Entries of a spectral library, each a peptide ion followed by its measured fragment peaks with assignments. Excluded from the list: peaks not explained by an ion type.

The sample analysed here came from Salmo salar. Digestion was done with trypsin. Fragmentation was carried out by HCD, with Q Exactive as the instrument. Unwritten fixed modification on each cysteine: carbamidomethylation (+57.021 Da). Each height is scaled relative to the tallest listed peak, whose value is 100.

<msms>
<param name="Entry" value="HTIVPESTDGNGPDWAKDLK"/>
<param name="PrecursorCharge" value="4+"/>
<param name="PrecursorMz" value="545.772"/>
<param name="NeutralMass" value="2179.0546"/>
<mzs>451.266 260.197 129.102 110.072 239.114 147.113 227.102 352.198 159.091 130.086 199.108 433.256 171.076 375.223 423.272 677.361 658.321 189.087 274.663 600.807 574.356 760.441 296.125 334.186 503.319 217.082 515.276 242.186 270.109 213.087 752.354 215.139 102.055 161.092 187.144 972.514 501.243 649.807 1029.532 314.134 172.071</mzs>
<intensities>100.0 58.6 47.5 42.6 39.4 37.4 24.6 24.0 23.5 19.1 16.4 16.0 14.6 11.6 11.3 9.9 9.8 9.5 9.4 8.9 7.9 7.8 7.7 7.6 7.1 6.5 5.9 5.3 4.8 4.8 4.8 4.7 4.6 4.6 4.4 4.3 4.2 4.2 4.1 4.0 3.7</intensities>
<label>"b4" "y2" "y1-18" "immonium H" "b2" "y1" "internal-PE" "b3" "immonium W" "y1-17" "internal-PE-28" "b4-18" "internal-ST-18" "y3" "a4" "b6" "y12^2" "internal-ST" "b5^2" "y11^2" "y5" "y6" "internal-PES-18" "b3-18" "y4" "internal-ES" "y9^2" "y2-18" "internal-GPD" "internal-PD" "y14^2" "internal-TI" "immonium E" "internal-ST-28" "internal-TI-28" "y8" "internal-DWAK" "y12-17^2" "y9" "internal-PES" "internal-GN"</label>
</msms>
Probability correct: 99%

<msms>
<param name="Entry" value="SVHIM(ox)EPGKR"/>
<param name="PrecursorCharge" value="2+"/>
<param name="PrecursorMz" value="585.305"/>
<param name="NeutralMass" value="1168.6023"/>
<mzs>324.165 492.256 110.071 460.257 669.364 457.286 223.154 175.118 306.155 782.447 251.149 733.362 159.112 846.446 553.307 437.249 409.254 713.325 283.175 237.134 483.250 527.225 541.789 520.287 187.107 423.729 649.325 186.124 440.255 112.087 828.435 685.334 158.092</mzs>
<intensities>100.0 99.9 91.0 65.1 63.3 62.1 51.7 51.1 51.0 42.5 42.3 38.8 35.3 31.9 30.8 17.9 8.3 7.2 7.1 5.6 5.4 4.6 4.5 4.0 3.8 3.6 3.3 3.3 3.1 2.8 2.5 2.4 1.7</intensities>
<label>"b3" "y8^2" "immonium H" "y8-64^2" "y6-64" "y4" "internal-HI-28" "y1" "b3-18" "y7-64" "internal-HI" "y6" "a2" "y7" "parent-64^2" "b4" "a4" "b6" "internal-PGK" "internal-VH" "y8-18^2" "internal-HIM(ox)E" "y9^2" "b5-64" "b2" "y7^2" "b6-64" "internal-GK" "y4-17" "immonium R-17" "y7-18" "a6" "y1-17"</label>
</msms>
Probability correct: 90%